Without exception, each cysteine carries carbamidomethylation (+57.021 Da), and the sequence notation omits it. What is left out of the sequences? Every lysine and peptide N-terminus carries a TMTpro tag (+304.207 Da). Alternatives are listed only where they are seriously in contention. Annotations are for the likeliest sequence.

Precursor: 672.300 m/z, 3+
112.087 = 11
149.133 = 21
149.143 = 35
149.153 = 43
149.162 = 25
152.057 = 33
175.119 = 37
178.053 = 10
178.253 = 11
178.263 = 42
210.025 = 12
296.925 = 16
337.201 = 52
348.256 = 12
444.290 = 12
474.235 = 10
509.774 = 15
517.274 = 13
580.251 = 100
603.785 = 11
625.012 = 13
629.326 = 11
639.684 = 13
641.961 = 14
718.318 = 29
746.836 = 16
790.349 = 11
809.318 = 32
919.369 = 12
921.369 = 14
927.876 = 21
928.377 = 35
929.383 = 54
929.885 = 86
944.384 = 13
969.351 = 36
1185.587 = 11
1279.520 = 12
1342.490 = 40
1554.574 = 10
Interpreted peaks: 175.119 -> y(1) +R; 580.251 -> y(5); 809.318 -> y(8) +GGD; 969.351 -> y(9) +C; 1342.490 -> y(13); 1554.574 -> y(15) +PD; 337.201 -> b(3)^2+ +RPD; 474.235 -> b(6)^2+ +GCG; 603.785 -> b(8)^2+ +VC; 718.318 -> b(11)^2+ +GGD; 746.836 -> b(12)^2+ +G; 790.349 -> b(13)^2+ +S; 112.087 -> imm R-NH3
Proposed peptide: RPDGCGVCGGDGSTCR [very high]
Chemical formula: C70[13C]7H128N26[15N]2O29S3
Monoisotopic mass: 2013.8740 Da
Share of listed intensity explained: 39%
From protein: ADAMTS-like protein 4 (Adamtsl4, Q80T21)
Residues: 434-449
Observed mass: 2013.878 Da

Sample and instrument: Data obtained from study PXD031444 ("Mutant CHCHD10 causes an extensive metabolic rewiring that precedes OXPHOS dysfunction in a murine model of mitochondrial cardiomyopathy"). Species of origin: Mus musculus. Conditions of this sample: material: heart. Digestion: trypsin. The measurements used Orbitrap Fusion Lumos as the mass spectrometer and HCD for fragmentation.